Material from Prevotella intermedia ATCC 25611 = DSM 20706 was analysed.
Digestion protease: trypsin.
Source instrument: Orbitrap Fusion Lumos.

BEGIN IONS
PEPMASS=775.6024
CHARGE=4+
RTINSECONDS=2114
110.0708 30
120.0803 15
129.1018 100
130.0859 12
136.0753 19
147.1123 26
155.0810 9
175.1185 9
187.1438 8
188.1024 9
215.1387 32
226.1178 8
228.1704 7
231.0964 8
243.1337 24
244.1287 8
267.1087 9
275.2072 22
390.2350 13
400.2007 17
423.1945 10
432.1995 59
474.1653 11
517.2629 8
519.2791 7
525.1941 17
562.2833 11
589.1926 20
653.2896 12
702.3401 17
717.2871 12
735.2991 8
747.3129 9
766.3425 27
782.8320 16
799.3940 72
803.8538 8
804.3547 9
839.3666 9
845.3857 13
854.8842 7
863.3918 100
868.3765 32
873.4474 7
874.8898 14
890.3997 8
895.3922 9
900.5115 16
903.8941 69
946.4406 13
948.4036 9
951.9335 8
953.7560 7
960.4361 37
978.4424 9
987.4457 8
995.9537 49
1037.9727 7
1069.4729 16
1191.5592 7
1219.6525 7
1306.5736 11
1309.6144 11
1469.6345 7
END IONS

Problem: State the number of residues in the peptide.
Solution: Residue count: 27.

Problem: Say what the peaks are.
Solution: y1 at 147.1123; y2 at 275.2072; y3 at 390.2350; y5 at 562.2833; y7 at 766.3425; y8 at 863.3918; y8(2+) at 432.1995; b2 at 243.1337; b8 at 978.4424; b10 at 1191.5592; b11 at 1306.5736; b12 at 1469.6345; b13(2+) at 803.8538; b14(2+) at 868.3765; b15(2+) at 903.8941; b16(2+) at 960.4361; b17(2+) at 995.9537; b18(2+) at 1069.4729; y1-H2O at 129.1018; y1-NH3 at 130.0859; y4-H2O(2+) at 244.1287; y7-CH4SO at 702.3401; y8-CH4SO at 799.3940; y8-H2O at 845.3857; y8-CH4SO(2+) at 400.2007; y8-H2O(2+) at 423.1945; b17-NH3(2+) at 987.4457; a2 at 215.1387; int. PG at 155.0810; int. ET at 231.0964; int. HE at 267.1087; int. PGM(ox)GD at 474.1653; int. PGM(ox)GDD at 589.1926; immonium H at 110.0708; immonium F at 120.0803; immonium Y at 136.0753; b13(2+) iso1 at 804.3547

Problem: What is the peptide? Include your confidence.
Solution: IETEDKDFNVDYHEAIAM(ox)VPGM(ox)GDDKK
Confidence in the match: very strong